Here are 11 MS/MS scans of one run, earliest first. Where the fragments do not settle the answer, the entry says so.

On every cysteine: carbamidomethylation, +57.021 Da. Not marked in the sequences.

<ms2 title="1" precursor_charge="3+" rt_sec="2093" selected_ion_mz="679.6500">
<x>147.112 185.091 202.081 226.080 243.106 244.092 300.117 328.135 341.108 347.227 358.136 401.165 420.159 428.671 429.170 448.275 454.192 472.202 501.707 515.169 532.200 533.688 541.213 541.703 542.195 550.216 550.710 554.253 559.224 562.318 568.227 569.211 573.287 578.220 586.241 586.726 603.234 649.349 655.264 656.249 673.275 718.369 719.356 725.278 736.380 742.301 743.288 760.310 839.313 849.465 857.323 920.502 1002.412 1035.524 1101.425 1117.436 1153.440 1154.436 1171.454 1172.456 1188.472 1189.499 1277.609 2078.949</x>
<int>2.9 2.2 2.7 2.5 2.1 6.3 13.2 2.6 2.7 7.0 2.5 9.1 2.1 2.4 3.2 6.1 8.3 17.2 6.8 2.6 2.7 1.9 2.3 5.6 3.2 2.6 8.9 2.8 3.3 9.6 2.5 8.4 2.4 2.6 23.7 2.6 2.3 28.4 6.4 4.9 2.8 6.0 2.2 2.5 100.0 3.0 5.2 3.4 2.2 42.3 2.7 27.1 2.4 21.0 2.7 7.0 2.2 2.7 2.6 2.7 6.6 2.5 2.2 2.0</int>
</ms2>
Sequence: PSDTANSSNQDALSSNTSLK (99%)
Calculated monoisotopic mass: 2035.9294 Da
Precursor error: -0.6 ppm
Matched intensity: 80%
Peak annotations: y1 = 147.112 | b2 = 185.091 | NS internal = 202.081 | NQ internal = 243.106 | QD internal = 244.092 | b3 = 300.117 | y3 = 347.227 | NQD internal = 358.136 | b4 = 401.165 | NQDA internal = 429.170 | y4 = 448.275 | b5-H2O = 454.192 | b5 = 472.202 | y5 = 562.318 | y11-H2O++ = 573.287 | b6 = 586.241 | y6 = 649.349 | b7-H2O = 655.264 | b7-NH3 = 656.249 | b7 = 673.275 | y7-H2O = 718.369 | y7-NH3 = 719.356 | y7 = 736.380 | b8-H2O = 742.301 | b8 = 760.310 | y8 = 849.465 | b9-NH3 = 857.323 | y9 = 920.502 | b10 = 1002.412 | y10 = 1035.524 | b11 = 1117.436 | b12-NH3 = 1171.454 | b12-NH3 isotope = 1172.456 | b12 = 1188.472

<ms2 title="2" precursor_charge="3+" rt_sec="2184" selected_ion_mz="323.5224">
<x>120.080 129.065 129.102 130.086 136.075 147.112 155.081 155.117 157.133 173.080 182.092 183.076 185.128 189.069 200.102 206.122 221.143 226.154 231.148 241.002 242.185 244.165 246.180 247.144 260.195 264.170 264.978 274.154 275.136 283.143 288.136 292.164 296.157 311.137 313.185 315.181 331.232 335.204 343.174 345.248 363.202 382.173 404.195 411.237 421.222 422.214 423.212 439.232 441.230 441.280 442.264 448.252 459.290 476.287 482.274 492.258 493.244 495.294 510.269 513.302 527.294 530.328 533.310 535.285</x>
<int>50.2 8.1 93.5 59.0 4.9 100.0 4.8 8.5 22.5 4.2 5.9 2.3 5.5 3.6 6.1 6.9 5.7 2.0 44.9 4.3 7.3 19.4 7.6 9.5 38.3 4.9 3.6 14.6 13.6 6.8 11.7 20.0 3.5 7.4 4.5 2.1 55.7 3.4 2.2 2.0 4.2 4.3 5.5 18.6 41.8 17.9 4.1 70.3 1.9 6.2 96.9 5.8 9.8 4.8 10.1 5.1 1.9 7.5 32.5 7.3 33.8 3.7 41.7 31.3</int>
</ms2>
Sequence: KYFAQALK (99%)
Calculated monoisotopic mass: 967.5491 Da
Precursor error: -3.8 ppm
Matched intensity: 72%
Peak annotations: Imm-F = 120.080 | y1-H2O = 129.102 | y1-NH3 = 130.086 | Imm-Y = 136.075 | y1 = 147.112 | AL-CO internal = 157.133 | AL internal = 185.128 | AQ internal = 200.102 | y2-H2O = 242.185 | y2 = 260.195 | a2 = 264.170 | b2-H2O = 274.154 | b2-NH3 = 275.136 | YF-CO internal = 283.143 | b2 = 292.164 | YF internal = 311.137 | QAL internal = 313.185 | y3 = 331.232 | YFA internal = 382.173 | a3 = 411.237 | b3-H2O = 421.222 | b3 = 439.232 | y4-H2O = 441.280 | y4-NH3 = 442.264 | y4 = 459.290 | a4 = 482.274 | b4-H2O = 492.258 | b4-NH3 = 493.244 | b4 = 510.269 | y5-NH3 = 513.302 | y5 = 530.328

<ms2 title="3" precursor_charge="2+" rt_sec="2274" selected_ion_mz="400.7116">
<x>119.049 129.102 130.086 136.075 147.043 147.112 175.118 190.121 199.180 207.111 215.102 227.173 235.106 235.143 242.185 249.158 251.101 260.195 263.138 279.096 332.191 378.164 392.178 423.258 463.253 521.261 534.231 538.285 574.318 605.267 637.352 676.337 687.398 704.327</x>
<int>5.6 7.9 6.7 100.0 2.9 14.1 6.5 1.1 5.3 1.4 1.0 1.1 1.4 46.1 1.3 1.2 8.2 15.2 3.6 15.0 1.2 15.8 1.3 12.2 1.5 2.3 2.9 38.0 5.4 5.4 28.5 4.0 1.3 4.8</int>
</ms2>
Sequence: YVN[Deamidated]YIK (99%)
Calculated monoisotopic mass: 799.4116 Da
Precursor error: -3.7 ppm
Matched intensity: 86%
Peak annotations: y1-H2O = 129.102 | y1-NH3 = 130.086 | Imm-Y = 136.075 | y1 = 147.112 | VN[Deamidated] internal = 215.102 | a2 = 235.143 | y2-H2O = 242.185 | N[Deamidated]Y-CO internal = 251.101 | y2 = 260.195 | b2 = 263.138 | N[Deamidated]Y internal = 279.096 | b3 = 378.164 | N[Deamidated]YI internal = 392.178 | y3 = 423.258 | y4-NH3 = 521.261 | y4 = 538.285 | y5 = 637.352

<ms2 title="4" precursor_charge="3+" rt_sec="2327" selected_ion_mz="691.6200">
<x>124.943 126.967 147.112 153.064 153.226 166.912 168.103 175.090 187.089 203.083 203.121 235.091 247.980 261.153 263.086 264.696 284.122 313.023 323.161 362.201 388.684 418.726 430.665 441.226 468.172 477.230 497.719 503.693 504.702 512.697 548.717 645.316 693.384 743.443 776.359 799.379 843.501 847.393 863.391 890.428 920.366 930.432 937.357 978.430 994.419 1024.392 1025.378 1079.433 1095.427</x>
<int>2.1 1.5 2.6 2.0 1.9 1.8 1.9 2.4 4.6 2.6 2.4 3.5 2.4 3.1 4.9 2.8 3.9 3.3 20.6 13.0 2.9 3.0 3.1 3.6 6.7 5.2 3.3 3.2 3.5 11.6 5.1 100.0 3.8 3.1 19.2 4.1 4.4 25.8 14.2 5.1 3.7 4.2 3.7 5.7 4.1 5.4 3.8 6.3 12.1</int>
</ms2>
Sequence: MMQEQM[Oxidation]TGAAMAMPADTNK (75%); or MMQEQMTGAAM[Oxidation]AMPADTNK (20%)
Peak annotations (first sequence): y1 = 147.112 | AM-CO internal = 175.090 | AM internal = 203.083 | a2 = 235.091 | y2 = 261.153 | b2 = 263.086 | PAD internal = 284.122 | y6++ = 323.161 | y3 = 362.201 | y7++ = 388.684 | y4 = 477.230 | y6 = 645.316 | y7 = 776.359 | y8 = 847.393 | y9 = 978.430 | b9 = 1024.392 | b10 = 1095.427

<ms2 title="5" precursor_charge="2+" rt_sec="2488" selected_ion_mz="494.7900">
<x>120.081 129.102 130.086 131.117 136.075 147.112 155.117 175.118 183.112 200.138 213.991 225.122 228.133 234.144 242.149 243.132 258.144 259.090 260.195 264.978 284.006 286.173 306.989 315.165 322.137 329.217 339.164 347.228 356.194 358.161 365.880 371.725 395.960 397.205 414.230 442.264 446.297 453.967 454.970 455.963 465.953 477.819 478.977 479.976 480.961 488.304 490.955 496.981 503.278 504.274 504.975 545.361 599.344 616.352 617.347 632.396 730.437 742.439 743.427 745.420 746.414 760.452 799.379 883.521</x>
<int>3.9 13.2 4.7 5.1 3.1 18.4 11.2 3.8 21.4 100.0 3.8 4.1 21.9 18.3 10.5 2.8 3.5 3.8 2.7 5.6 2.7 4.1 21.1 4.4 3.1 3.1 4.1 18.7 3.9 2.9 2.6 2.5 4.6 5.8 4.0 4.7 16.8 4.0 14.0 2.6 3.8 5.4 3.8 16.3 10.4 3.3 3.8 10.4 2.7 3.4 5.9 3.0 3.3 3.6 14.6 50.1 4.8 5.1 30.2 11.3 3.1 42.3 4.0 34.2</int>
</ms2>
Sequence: NLQSVVLSK as its M+1 isotope (90%)
Calculated monoisotopic mass: 986.5760 Da
Matched intensity: 57%
Peak annotations: y1-H2O = 129.102 | y1-NH3 = 130.086 | y1 = 147.112 | a2 = 200.138 | b2 = 228.133 | y2 = 234.144 | LQ internal = 242.149 | SVV internal = 286.173 | QSV internal = 315.165 | y3-H2O = 329.217 | b3-NH3 = 339.164 | y3 = 347.228 | b3 = 356.194 | y7-H2O++ = 371.725 | QSVV internal = 414.230 | y4 = 446.297 | y5 = 545.361 | y6 = 632.396 | y7-H2O = 742.439 | y7-NH3 = 743.427 | y7 = 760.452

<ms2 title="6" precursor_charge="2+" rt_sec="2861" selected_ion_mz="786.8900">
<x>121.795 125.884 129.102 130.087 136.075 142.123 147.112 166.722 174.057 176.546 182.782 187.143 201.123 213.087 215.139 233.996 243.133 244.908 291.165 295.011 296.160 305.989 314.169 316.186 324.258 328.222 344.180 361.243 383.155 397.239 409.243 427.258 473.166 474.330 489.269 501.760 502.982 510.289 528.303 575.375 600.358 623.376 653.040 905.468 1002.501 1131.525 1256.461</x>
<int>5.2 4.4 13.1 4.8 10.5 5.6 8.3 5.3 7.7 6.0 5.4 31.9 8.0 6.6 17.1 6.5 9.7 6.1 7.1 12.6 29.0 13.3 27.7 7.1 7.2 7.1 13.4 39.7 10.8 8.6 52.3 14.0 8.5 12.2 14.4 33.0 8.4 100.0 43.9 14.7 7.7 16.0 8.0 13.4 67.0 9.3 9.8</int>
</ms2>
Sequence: [Carbamyl]-NRKEESYIFESK (60%)
Peak annotations: y1-H2O = 129.102 | y1-NH3 = 130.087 | Imm-Y = 136.075 | y1 = 147.112 | y9 = 1131.525

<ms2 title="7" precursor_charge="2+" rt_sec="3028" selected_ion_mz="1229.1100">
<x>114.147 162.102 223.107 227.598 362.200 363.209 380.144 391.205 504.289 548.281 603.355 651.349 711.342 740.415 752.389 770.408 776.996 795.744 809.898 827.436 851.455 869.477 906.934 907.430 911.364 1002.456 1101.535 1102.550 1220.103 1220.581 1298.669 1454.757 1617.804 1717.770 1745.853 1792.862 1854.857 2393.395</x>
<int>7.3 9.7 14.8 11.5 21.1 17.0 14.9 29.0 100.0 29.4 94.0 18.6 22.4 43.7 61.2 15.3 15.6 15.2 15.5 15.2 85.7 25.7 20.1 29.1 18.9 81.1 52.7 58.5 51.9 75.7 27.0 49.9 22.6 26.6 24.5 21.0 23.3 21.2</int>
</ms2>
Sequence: GPVHIVHSENWVVYQYWNTK as its M+1 isotope (90%)
Calculated monoisotopic mass: 2455.2073 Da
Matched intensity: 51%
Peak annotations: y3 = 362.200 | a4 = 363.209 | b4 = 391.205 | b5 = 504.289 | y4 = 548.281 | b6 = 603.355 | y5 = 711.342 | b7 = 740.415 | b8 = 827.436 | y7 = 1002.456 | y8 = 1101.535 | precursor-NH3++ = 1220.103 | b13 = 1454.757 | b14 = 1617.804 | b15 = 1745.853

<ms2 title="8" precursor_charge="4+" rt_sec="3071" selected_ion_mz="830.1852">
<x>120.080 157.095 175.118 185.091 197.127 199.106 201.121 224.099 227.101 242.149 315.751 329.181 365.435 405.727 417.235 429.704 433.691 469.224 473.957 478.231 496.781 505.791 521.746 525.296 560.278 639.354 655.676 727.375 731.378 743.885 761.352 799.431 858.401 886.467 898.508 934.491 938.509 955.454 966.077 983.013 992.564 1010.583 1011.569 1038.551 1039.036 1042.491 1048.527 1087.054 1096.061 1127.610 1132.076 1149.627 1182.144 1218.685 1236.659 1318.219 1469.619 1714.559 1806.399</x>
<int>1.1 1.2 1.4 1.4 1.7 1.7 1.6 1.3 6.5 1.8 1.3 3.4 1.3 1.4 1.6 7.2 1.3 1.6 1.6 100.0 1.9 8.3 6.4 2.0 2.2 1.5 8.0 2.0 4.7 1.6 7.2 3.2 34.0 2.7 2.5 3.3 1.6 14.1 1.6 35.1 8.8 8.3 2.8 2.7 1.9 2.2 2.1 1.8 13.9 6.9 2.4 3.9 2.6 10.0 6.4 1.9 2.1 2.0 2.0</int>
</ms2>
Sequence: GALSPVLM[Oxidation]LSAAPEPPPRPPPALSPPGSGPGSGSR (90%)
Calculated monoisotopic mass: 3316.7238 Da
Precursor error: -3.6 ppm
Matched intensity: 75%
Peak annotations: SP-CO internal = 157.095 | y1 = 175.118 | SP internal = 185.091 | PV internal = 197.127 | PE-CO internal = 199.106 | LS internal = 201.121 | PE internal = 227.101 | b3 = 242.149 | b4 = 329.181 | y10++ = 429.704 | y11-H2O++ = 469.224 | y11++ = 478.231 | y12++ = 521.746 | b6 = 525.296 | y6 = 560.278 | y21+++ = 655.676 | y9 = 761.352 | y10 = 858.401 | b9 = 898.508 | y20++ = 934.491 | y11 = 955.454 | y21++ = 983.013 | b11-H2O = 1038.551 | y22-NH3++ = 1039.036 | y12 = 1042.491 | y23-H2O++ = 1087.054 | y23++ = 1096.061 | b12 = 1127.610 | b24++ = 1182.144

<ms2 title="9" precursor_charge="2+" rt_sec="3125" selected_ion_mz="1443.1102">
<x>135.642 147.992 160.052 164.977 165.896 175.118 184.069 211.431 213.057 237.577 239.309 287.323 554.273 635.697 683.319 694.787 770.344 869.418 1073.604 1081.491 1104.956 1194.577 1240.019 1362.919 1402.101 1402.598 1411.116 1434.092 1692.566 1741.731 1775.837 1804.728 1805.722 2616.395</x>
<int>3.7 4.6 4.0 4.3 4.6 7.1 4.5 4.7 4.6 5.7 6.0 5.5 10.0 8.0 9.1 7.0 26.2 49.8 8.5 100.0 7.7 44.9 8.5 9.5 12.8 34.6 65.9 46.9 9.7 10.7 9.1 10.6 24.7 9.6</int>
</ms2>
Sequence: EMEQSMNM[Oxidation]LNSNHELPDVSEFMTR (40%); or EMEQSM[Oxidation]NMLNSNHELPDVSEFMTR (30%); or EM[Oxidation]EQSMNMLNSNHELPDVSEFMTR (15%)
Peak annotations (first sequence): y1 = 175.118 | y4 = 554.273 | y5 = 683.319 | y6 = 770.344 | y7 = 869.418 | y9 = 1081.491 | y10 = 1194.577 | b21++ = 1240.019 | precursor-CH4SO++ = 1411.116 | precursor-H2O++ = 1434.092 | b15 = 1804.728

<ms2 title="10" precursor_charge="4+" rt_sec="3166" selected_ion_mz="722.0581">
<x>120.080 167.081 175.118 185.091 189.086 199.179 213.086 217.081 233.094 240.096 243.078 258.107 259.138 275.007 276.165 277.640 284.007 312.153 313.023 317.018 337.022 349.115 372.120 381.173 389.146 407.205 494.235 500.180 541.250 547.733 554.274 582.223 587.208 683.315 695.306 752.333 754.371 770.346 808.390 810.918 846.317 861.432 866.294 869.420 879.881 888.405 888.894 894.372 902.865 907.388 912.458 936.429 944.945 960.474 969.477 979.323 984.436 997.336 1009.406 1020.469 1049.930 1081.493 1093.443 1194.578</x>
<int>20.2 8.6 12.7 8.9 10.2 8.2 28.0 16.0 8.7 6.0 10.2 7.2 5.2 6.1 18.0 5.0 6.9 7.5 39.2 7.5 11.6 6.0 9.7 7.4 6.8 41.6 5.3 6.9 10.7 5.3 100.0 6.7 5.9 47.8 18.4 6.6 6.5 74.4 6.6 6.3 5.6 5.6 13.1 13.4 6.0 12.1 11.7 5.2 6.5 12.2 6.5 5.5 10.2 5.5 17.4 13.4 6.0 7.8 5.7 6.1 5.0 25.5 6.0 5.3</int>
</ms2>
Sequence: EMEQSM[Oxidation]NMLNSNHELPDVSEFMTR (75%); or EMEQSMNM[Oxidation]LNSNHELPDVSEFMTR (25%)
Peak annotations (first sequence): Imm-F = 120.080 | y1 = 175.118 | PD-CO internal = 185.091 | SE-CO internal = 189.086 | PD internal = 213.086 | SE internal = 217.081 | a2 = 233.094 | EQ-H2O internal = 240.096 | b2-H2O = 243.078 | EQ internal = 258.107 | y2-NH3 = 259.138 | y2 = 276.165 | y4++ = 277.640 | PDV internal = 312.153 | SM[Oxidation]N internal = 349.115 | b3-H2O = 372.120 | MEQ internal = 389.146 | y3 = 407.205 | NHEL internal = 494.235 | b4-H2O = 500.180 | y9++ = 541.250 | y4 = 554.274 | b5-H2O = 587.208 | y5 = 683.315 | y6-H2O = 752.333 | y6 = 770.346 | b14++ = 846.317 | b7 = 866.294 | y7 = 869.420 | y15-NH3++ = 879.881 | y15++ = 888.405 | b15++ = 902.865 | y16-NH3++ = 936.429 | y16++ = 944.945 | b8-H2O = 979.323 | y8 = 984.436 | b8 = 997.336 | b18-NH3++ = 1049.930 | y9 = 1081.493 | b19-NH3++ = 1093.443 | y10 = 1194.578

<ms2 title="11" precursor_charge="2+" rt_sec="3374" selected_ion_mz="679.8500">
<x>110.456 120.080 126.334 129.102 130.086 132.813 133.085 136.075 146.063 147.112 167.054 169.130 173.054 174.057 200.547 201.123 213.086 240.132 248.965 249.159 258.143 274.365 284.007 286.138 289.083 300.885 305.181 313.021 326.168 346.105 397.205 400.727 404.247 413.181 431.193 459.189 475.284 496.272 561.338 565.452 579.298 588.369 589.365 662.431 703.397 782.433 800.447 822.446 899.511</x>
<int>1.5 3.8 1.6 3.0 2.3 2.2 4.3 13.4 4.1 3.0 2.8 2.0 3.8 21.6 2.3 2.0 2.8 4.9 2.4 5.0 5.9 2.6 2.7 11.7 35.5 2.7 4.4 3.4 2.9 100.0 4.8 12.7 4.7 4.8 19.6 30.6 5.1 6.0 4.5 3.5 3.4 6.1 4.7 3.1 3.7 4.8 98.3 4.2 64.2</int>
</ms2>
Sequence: [Carbamyl]-MDGIVPDIAVGTK (99%)
Calculated monoisotopic mass: 1357.6912 Da
Precursor error: -4.2 ppm
Matched intensity: 45%
Peak annotations: y1-H2O = 129.102 | y1-NH3 = 130.086 | y1 = 147.112 | VGT-H2O internal = 240.132 | VGT internal = 258.143 | DGI internal = 286.138 | y3 = 305.181 | PDI internal = 326.168 | PDIA internal = 397.205 | y8++ = 400.727 | y4 = 404.247 | y5 = 475.284 | PDIAV internal = 496.272 | y6 = 588.369 | y7 = 703.397 | y8-H2O = 782.433 | y8 = 800.447 | y9 = 899.511

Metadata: This one is from Homo sapiens. Proteolysis was carried out with trypsin. The method of fragmentation was HCD.